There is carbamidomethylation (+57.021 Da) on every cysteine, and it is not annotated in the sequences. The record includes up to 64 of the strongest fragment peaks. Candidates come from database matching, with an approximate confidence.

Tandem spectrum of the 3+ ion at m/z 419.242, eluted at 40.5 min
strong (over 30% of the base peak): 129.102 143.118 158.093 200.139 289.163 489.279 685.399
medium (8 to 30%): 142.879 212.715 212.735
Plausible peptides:
* NASGKLPVSIGGR | 0.90
Modifications: none | Chemical formula: C53H94N18O17 | Calculated mass: 1254.7044 Da | Intensity explained: 49% | Residues the ladder does not order: N1-L6, P7-V8, S9-I10, G11-R13
Assigned peaks:
158.093 → a2
289.163 → y3
489.279 → y5
685.399 → y7

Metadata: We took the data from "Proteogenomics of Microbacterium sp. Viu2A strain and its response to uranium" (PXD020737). The sample material stems from Microbacterium sp. The protease here was trypsin. Note that the instrument was Q Exactive HF.